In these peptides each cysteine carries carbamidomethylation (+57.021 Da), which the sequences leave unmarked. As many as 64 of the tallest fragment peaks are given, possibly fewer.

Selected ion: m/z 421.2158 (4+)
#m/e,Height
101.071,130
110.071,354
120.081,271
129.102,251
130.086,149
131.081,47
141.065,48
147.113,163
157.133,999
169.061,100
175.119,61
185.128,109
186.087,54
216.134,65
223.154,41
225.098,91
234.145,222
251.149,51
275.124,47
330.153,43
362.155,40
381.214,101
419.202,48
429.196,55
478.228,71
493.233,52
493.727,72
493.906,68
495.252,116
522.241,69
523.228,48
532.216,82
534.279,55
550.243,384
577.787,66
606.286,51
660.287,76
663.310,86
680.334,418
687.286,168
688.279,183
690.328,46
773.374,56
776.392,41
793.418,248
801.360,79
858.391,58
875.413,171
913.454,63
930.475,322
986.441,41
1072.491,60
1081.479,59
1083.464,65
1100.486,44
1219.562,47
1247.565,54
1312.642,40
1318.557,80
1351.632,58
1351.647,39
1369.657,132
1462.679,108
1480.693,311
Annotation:
ion	m/z
y1 +K	147.113
y2 +S	234.145
y3 +F	381.214
y4 +N	495.252
y6 +GQ	680.334
y7 +L	793.418
y8 +H	930.475
y10(2+) +SH	577.787
y12 +GT	1312.642
y13 +G	1369.657
b2 +AI	185.128
y1-H2O	129.102
y1-NH3	130.086
y2-H2O	216.134
y4-NH3	478.228
y5-NH3	606.286
y6-NH3	663.310
y7-NH3	776.392
y8-NH3	913.454
y13-H2O	1351.647
y14-NH3	1480.693
a2	157.133
internal-QG	186.087
internal-HL-CO	223.154
internal-SH	225.098
internal-HL	251.149
internal-HH	275.124
internal-SHH	362.155
immonium Q	101.071
immonium H	110.071
immonium F	120.081
Call: AIQGGTSHHLGQNFSK 99%
Elemental formula: C72H112N24O23; Share of listed intensity explained: 66%; Cleavages seen: 11 of 15; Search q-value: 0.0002; Measured neutral mass: 1680.834 Da; Order taken from the database: A1-I2, G5-T6, S7-H8, G11-Q12

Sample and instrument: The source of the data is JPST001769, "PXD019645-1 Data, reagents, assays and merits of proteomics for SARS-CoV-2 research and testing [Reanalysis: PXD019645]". Protease: trypsin. The data come from Orbitrap Fusion Lumos.